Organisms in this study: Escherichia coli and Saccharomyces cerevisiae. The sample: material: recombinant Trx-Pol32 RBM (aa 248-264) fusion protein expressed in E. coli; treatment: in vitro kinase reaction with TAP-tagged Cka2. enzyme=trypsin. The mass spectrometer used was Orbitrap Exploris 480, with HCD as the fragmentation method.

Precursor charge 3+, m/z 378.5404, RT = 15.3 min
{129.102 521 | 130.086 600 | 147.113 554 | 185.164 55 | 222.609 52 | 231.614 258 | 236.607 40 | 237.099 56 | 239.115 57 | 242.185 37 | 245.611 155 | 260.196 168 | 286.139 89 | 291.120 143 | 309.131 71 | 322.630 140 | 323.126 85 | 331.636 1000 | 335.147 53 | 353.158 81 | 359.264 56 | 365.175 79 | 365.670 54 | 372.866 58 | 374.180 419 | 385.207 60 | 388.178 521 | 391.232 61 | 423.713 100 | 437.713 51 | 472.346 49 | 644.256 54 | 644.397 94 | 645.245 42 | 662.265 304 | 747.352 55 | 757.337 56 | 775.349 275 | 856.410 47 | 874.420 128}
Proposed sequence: HTNHGDIVIK
Chance of being right: 0.99
Also possible: none
Formula: C49H80N16O15; Intensity explained: 82%; Cleavages seen: 7 of 9; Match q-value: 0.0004; Protein's organism: Escherichia coli; Observed mass: 1132.599 Da; Order taken from the database: H1-T2, G5-D6
Peak identities:
y1-H2O 129.102
y1-NH3 130.086
y1 147.113
b4-H2O^2+ 236.607
b4-NH3^2+ 237.099
b2 239.115
y2-H2O 242.185
b4^2+ 245.611
y2 260.196
internal GDI 286.139
internal NHG 309.131
b6-H2O^2+ 322.630
b6-NH3^2+ 323.126
b6^2+ 331.636
b3-H2O 335.147
b3 353.158
y3 359.264
precursor-NH3^3+ 372.866
internal GDIV 385.207
b7^2+ 388.178
y7^2+ 391.232
b8^2+ 437.713
y4 472.346
b6-H2O 644.256
y6 644.397
b6 662.265
a7 747.352
b7-H2O 757.337
b7 775.349
b8-H2O 856.410
b8 874.420